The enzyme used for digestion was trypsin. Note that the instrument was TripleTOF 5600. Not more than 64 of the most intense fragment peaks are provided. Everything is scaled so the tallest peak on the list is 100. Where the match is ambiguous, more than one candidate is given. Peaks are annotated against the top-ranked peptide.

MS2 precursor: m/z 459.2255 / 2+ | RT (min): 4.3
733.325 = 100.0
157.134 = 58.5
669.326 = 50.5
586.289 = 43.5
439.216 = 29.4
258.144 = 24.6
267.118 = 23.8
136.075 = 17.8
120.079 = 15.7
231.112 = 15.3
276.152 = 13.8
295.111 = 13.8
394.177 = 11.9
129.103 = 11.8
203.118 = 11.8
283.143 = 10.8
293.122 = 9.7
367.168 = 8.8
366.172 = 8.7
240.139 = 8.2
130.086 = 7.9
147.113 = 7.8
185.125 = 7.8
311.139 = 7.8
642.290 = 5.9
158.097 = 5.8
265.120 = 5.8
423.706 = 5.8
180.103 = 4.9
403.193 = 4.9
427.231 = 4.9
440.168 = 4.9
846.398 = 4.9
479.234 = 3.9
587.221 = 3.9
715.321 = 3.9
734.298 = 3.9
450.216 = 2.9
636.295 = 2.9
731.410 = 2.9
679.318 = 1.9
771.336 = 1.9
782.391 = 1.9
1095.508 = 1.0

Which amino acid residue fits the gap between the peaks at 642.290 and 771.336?
The separation is 129.046, consistent with glutamate (E) at residue mass 129.043.

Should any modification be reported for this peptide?
Yes - oxidation on M3.

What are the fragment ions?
[(147.11, "y1"), (276.15, "y2"), (439.22, "y3"), (586.29, "y4"), (733.33, "y5"), (367.17, "y5^2+"), (846.40, "y6"), (423.71, "y6^2+"), (185.13, "b2"), (479.23, "b4"), (642.29, "b5"), (771.34, "b6"), (129.10, "y1-18"), (130.09, "y1-17"), (258.14, "y2-18"), (669.33, "y5-64"), (715.32, "y5-18"), (157.13, "a2"), (450.22, "parent-18^2+"), (267.12, "int M[Oxidation]F-28"), (283.14, "int FY-28"), (295.11, "int M[Oxidation]F"), (311.14, "int FY"), (120.08, "immonium F"), (136.08, "immonium Y")]

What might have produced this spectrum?
1. AIM[Oxidation]FYEK [0.99]

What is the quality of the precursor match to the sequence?
The theoretical m/z is 459.2255, which gives an error of 0.0 ppm.